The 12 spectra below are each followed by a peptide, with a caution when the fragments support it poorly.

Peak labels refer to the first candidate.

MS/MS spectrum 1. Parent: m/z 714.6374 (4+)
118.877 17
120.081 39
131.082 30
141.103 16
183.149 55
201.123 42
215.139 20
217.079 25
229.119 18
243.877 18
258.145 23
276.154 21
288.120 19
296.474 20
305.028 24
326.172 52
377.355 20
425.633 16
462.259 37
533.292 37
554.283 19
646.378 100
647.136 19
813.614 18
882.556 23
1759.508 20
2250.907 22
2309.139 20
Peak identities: 276.154: y2 +EK, 462.259: y4 +SV, 533.292: y5 +A, 646.378: y6 +I, 258.145: a3, 288.120: internal SAE, 326.172: internal PLD, 554.283: internal PLDID
Candidate sequences: {"DGISAEVVDLRTVSPLDIDTIIASVEK": "60%", "another sequence or form": "40%"}

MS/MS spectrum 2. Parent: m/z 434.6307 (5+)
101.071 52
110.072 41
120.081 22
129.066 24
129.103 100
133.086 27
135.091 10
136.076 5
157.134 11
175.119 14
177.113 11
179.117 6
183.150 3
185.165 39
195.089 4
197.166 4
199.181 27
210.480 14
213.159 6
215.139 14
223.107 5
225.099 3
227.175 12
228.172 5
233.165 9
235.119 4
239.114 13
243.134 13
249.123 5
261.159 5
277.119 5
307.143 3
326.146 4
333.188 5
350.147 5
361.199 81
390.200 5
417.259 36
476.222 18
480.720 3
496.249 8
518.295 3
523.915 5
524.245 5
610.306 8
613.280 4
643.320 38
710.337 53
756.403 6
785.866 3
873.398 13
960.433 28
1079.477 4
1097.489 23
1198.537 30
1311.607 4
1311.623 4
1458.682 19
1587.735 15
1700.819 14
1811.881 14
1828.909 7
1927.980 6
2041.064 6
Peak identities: 175.119: y1 +R, 361.199: y2 +W, 476.222: y3 +D, 613.280: y4 +H, 307.143: y4++, 710.337: y5 +P, 873.398: y6 +Y, 960.433: y7 +S, 480.720: y7++, 1097.489: y8 +H, 1198.537: y9 +T, 1311.623: y10 +I, 1458.682: y11 +F, 1587.735: y12 +E, 1700.819: y13 +L, 1828.909: y14 +K, 610.306: y14+++, 1927.980: y15 +V, 2041.064: y16 +L, 129.066: b2 +GA, 1079.477: y8-H2O, 785.866: y12-NH3++, 1811.881: y14-NH3, 101.071: a2, 185.165: internal LV-CO, 213.159: internal LV, 215.139: internal IT, 225.099: internal HS, 228.172: internal VK, 233.165: internal FI-CO, 235.119: internal PH, 239.114: internal TH, 243.134: internal LE, 249.123: internal EF-CO, 261.159: internal FI, 277.119: internal EF, 326.146: internal THS, 350.147: internal PHD, 390.200: internal LEF, 518.295: internal KLEF, 110.072: imm(H), 120.081: imm(F), 136.076: imm(Y)
Candidate sequences: {"GALVKLEFITHSYPHDWR": "99%"}
PTMs: none
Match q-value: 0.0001
Protein's organism: Bacillus subtilis

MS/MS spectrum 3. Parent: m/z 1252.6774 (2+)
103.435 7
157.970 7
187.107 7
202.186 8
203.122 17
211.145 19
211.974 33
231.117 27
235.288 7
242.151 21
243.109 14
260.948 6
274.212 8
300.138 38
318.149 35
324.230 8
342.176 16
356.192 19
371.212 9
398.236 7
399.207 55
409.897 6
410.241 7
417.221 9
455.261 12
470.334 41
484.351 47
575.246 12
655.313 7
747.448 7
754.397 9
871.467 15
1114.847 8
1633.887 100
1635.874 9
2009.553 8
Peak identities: 470.334: y4, 1633.887: y14, 231.117: b2 +MV, 318.149: b3 +S, 417.221: b4 +V, 871.467: b8, 300.138: b3-H2O, 399.207: b4-H2O, 754.397: b7-H2O, 203.122: a2, 187.107: internal VS, 211.145: internal IP, 242.151: internal IQ, 243.109: internal QN, 324.230: internal IPI, 342.176: internal QNV, 356.192: internal IQN, 455.261: internal VIQN, 575.246: internal PTNFD
Candidate sequences: {"MVSVIQNVPTNFDTDLFIPIIK": "60%", "another sequence or form": "40%"}

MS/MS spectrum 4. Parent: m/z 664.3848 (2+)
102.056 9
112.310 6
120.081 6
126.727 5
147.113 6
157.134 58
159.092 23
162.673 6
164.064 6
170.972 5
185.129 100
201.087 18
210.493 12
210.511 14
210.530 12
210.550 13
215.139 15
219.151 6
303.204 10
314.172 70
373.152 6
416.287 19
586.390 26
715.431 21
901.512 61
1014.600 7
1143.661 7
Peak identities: 147.113: y1 +K, 303.204: y3 +GV, 416.287: y4 +L, 586.390: y6 +GI, 715.431: y7 +E, 901.512: y8 +W, 1014.600: y9 +I, 1143.661: y10 +E, 185.129: b2 +LA, 314.172: b3 +E, 157.134: a2, 201.087: internal AE, 373.152: internal WEG, 102.056: imm(E), 159.092: imm(W)
Candidate sequences: {"LAEIWEGILGVK": "99%"}
PTMs: none
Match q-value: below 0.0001
Protein's organism: Bacillus subtilis

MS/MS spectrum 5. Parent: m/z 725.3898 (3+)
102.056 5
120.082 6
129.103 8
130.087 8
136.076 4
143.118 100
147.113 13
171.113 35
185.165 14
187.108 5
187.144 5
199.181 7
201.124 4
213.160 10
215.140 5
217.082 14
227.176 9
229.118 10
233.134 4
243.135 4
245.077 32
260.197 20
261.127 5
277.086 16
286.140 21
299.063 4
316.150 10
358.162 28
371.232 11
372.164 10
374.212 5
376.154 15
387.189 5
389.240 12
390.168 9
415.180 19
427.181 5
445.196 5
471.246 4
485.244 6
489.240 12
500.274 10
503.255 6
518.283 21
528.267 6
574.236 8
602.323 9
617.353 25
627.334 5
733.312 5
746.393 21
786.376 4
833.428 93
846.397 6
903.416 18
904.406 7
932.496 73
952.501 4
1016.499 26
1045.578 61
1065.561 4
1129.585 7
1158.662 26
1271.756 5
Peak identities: 147.113: y1 +K, 260.197: y2 +L, 389.240: y3 +E, 518.283: y4 +E, 617.353: y5 +V, 746.393: y6 +E, 833.428: y7 +S, 932.496: y8 +V, 1045.578: y9 +L, 1158.662: y10 +L, 1271.756: y11 +I, 171.113: b2 +GI, 286.140: b3 +D, 415.180: b4 +E, 528.267: b5 +L, 627.334: b6 +V, 903.416: b8 +EM[Oxidation], 1016.499: b9 +I, 1129.585: b10 +L, 129.103: y1-H2O, 130.087: y1-NH3, 371.232: y3-H2O, 500.274: y4-H2O, 952.501: b9-CH4SO, 143.118: a2, 387.189: a4, 185.165: internal LV-CO, 187.108: internal VS, 199.181: internal IL-CO, 201.124: internal ID-CO, 213.160: internal LV, 215.140: internal EL-CO, 217.082: internal SE, 227.176: internal IL, 229.118: internal ID, 233.134: internal M[Oxidation]I-CO, 243.135: internal EL, 245.077: internal DE, 261.127: internal M[Oxidation]I, 277.086: internal EM[Oxidation], 316.150: internal VSE, 358.162: internal IDE, 374.212: internal M[Oxidation]IL, 376.154: internal VEM[Oxidation], 390.168: internal EM[Oxidation]I, 445.196: internal SEVE, 471.246: internal IDEL, 489.240: internal LVEM[Oxidation], 503.255: internal EM[Oxidation]IL, 102.056: imm(E)
Candidate sequences: {"GIDELVEM[Oxidation]ILLVSEVEELK": "99%"}
PTMs: oxidation on M8
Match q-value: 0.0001
Protein's organism: Bacillus subtilis

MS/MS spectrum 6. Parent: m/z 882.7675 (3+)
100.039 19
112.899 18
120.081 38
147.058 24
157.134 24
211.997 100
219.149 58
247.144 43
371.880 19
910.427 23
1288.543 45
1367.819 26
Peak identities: 910.427: y7, 1288.543: y10 +C[+71.0371]GF, 247.144: b2 +FV, 219.149: a2, 120.081: imm(F)
Candidate sequences: {"FVVASALVENVASAC[+71.0371]GFDQYEVTR": "60%", "another sequence or form": "40%"}

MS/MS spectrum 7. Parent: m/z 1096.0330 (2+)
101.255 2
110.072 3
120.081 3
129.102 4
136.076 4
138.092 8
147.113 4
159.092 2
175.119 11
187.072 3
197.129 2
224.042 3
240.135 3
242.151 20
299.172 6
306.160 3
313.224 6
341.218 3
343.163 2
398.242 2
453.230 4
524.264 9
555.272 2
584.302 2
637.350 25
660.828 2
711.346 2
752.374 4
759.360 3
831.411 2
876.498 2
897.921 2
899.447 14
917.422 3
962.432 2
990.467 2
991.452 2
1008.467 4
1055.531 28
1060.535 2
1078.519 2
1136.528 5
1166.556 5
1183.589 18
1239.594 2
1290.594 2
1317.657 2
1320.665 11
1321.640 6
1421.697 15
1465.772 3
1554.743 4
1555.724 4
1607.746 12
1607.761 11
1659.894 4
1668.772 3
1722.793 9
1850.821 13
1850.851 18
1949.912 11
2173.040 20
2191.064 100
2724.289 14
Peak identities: 175.119: y1 +R, 306.160: y2 +M, 453.230: y3 +F, 524.264: y4 +A, 637.350: y5 +I, 752.374: y6 +D, 899.447: y7 +F, 1055.531: y9 +GV, 1183.589: y10 +Q, 1320.665: y11 +H, 660.828: y11++, 1421.697: y12 +T, 711.346: y12++, 1607.761: y14 +GE, 1722.793: y15 +D, 1850.851: y17 +GA, 1949.912: y18 +V, 242.151: b3 +AGL, 341.218: b4 +V, 398.242: b5 +G, 584.302: b7 +AD, 1008.467: b11, 1136.528: b12 +Q, 1554.743: b16, 1166.556: y10-NH3, 917.422: y17-NH3++, 990.467: b11-H2O, 313.224: a4, 2191.064: p, 187.072: internal AD, 343.163: internal VGAD, 110.072: imm(H), 120.081: imm(F)
Candidate sequences: {"AGLVGADGETHQGVFDIAFMR": "99%"}
PTMs: none
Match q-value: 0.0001
Protein's organism: Bacillus subtilis

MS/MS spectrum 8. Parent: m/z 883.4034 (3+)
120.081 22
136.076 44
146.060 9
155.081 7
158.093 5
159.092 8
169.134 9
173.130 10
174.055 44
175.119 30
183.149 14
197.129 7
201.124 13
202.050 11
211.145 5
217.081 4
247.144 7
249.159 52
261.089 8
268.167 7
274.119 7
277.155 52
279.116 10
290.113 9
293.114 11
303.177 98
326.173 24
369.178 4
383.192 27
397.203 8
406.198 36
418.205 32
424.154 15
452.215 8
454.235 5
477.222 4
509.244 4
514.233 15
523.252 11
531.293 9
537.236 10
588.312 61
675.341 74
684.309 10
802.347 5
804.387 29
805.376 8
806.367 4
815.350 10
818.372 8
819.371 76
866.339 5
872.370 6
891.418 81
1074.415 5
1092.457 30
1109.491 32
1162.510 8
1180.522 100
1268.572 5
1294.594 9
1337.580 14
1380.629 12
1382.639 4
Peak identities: 175.119: y1 +R, 303.177: y3 +GA, 418.205: y4 +D, 531.293: y5 +L, 588.312: y6 +G, 675.341: y7 +S, 804.387: y8 +E, 891.418: y9 +S, 277.155: b2 +LY, 406.198: b3 +E, 158.093: y1-NH3, 249.159: a2, 155.081: internal GP, 173.130: internal SI-CO, 183.149: internal PL-CO, 201.124: internal SI, 211.145: internal PL, 217.081: internal SE, 268.167: internal GPL, 274.119: internal WS, 293.114: internal YE, 326.173: internal PLD, 383.192: internal GPLD, 424.154: internal EM[Oxidation]F, 120.081: imm(F), 136.076: imm(Y), 159.092: imm(W)
Candidate sequences: {"LYEM[Oxidation]FM[Oxidation]GPLDASIAWSESGLDGAR": "50%", "LYEMFM[Oxidation]GPLDASIAW[Oxidation]SESGLDGAR": "30%", "another sequence or form": "20%"}
Protein's organism: Bacillus subtilis

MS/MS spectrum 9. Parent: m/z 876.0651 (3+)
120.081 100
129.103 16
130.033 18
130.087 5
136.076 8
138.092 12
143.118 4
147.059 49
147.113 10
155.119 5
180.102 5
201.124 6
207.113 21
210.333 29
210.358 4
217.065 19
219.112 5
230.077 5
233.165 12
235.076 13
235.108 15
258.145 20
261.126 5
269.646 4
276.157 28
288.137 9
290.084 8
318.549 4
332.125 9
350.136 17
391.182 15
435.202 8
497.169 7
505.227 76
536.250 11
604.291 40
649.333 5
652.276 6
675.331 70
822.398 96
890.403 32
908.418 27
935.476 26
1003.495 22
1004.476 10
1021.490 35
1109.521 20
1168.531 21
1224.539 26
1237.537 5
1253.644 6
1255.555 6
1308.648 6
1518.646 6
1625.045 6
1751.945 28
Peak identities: 147.113: y1 +K, 276.157: y2 +E, 391.182: y3 +D, 505.227: y4 +N, 604.291: y5 +V, 675.331: y6 +A, 822.398: y7 +F, 935.476: y8 +L, 1109.521: y9 +C[+71.0371], 1224.539: y10 +D, 649.333: b5, 908.418: b8 +DGS, 1021.490: b9 +I, 1168.531: b10 +M[+15.9949], 1255.555: b11 +S, 129.103: y1-H2O, 130.087: y1-NH3, 258.145: y2-H2O, 890.403: b8-H2O, 1003.495: b9-H2O, 1004.476: b9-NH3, 1237.537: b11-H2O, 201.124: internal SI, 207.113: internal SF-CO, 217.065: internal M[+15.9949]S-H2O, 219.112: internal FA, 230.077: internal ND, 235.076: internal M[+15.9949]S, 235.108: internal SF, 261.126: internal IM[+15.9949], 288.137: internal C[+71.0371]L, 332.125: internal SFD-H2O, 350.136: internal SFD, 435.202: internal C[+71.0371]LF, 497.169: internal M[+15.9949]SFD, 536.250: internal PYFQ, 120.081: imm(F), 136.076: imm(Y)
Candidate sequences: {"IPYFQDGSIM[+15.9949]SFDC[+71.0371]LFAVNDEK": "90%"}
Protein's organism: Bacillus subtilis

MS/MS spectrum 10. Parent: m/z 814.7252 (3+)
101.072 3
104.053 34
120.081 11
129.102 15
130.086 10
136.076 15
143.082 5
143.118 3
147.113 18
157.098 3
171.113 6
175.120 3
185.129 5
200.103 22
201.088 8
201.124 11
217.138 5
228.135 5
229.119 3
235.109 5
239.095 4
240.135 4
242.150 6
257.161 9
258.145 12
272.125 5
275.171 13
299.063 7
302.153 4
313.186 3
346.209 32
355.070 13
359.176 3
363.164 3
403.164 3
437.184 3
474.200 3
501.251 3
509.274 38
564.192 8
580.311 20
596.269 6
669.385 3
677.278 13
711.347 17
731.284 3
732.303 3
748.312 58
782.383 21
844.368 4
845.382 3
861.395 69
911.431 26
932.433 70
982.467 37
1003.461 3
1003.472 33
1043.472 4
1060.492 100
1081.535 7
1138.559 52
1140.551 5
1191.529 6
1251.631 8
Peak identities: 147.113: y1 +K, 275.171: y2 +Q, 346.209: y3 +A, 509.274: y4 +Y, 580.311: y5 +A, 711.347: y6 +M, 782.383: y7 +A, 911.431: y8 +E, 982.467: y9 +A, 1081.535: y10 +V, 1138.559: y11 +G, 1251.631: y12 +I, 564.192: b4, 677.278: b5 +I, 748.312: b6 +A, 861.395: b7 +I, 932.433: b8 +A, 1003.472: b9 +A, 1060.492: b10 +G, 1191.529: b11 +M, 129.102: y1-H2O, 130.086: y1-NH3, 257.161: y2-H2O, 258.145: y2-NH3, 731.284: b6-NH3, 844.368: b7-NH3, 1043.472: b10-NH3, 143.082: internal AA, 143.118: internal IG-CO, 157.098: internal GV, 171.113: internal IG, 185.129: internal IA, 200.103: internal AQ, 201.088: internal AE, 228.135: internal GVA, 235.109: internal AY, 242.150: internal QI, 272.125: internal AEA, 302.153: internal GMI, 313.186: internal QIA, 359.176: internal GMIG, 363.164: internal YAQ, 403.164: internal AEAM, 437.184: internal AMAY, 101.072: imm(Q), 104.053: imm(M), 136.076: imm(Y)
Candidate sequences: {"M[+15.9949]C[+71.0371]NQIAIAAGMIGVAEAMAYAQK": "90%"}
Protein's organism: Bacillus subtilis

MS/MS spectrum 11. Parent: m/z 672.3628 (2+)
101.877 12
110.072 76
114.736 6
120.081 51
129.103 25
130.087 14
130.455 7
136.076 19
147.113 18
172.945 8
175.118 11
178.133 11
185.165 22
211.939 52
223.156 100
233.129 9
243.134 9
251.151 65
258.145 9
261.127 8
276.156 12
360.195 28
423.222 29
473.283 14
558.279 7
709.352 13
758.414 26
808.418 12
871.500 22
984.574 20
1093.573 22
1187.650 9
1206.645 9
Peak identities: 147.113: y1 +K, 276.156: y2 +E, 423.222: y3 +F, 1093.573: y9, 1206.645: y10 +I, 251.151: b2 +HI, 709.352: b6, 808.418: b7 +V, 129.103: y1-H2O, 130.087: y1-NH3, 258.145: y2-H2O, 223.156: a2, 243.134: internal IE, 110.072: imm(H), 120.081: imm(F)
Candidate sequences: {"HIELTDVIFEK": "99%"}
PTMs: none
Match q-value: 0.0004
Protein's organism: Bacillus subtilis

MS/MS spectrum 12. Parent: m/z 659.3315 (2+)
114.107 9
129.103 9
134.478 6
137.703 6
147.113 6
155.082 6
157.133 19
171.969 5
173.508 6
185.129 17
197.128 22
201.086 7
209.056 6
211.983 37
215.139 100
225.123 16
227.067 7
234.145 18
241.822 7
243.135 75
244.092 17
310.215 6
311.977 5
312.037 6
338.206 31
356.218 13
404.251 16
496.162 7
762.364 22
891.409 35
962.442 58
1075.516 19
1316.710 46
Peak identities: 147.113: y1 +K, 234.145: y2 +S, 404.251: y4 +AV, 762.364: y7 +NED, 891.409: y8 +E, 962.442: y9 +A, 243.135: b2 +EL, 356.218: b3 +L, 129.103: y1-H2O, 225.123: b2-H2O, 338.206: b3-H2O, 215.139: a2, 157.133: internal LA-CO, 185.129: internal LA, 201.086: internal AE, 244.092: internal EN
Candidate sequences: {"ELLAENEDAVSK": "99%"}
PTMs: none
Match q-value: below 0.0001
Protein's organism: Bacillus subtilis

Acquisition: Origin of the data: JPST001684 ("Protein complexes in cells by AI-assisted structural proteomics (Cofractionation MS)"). The biological material was derived from Bacillus subtilis subsp. subtilis str. 168. Proteins were subjected to digestion with trypsin. The spectra were recorded on Q Exactive.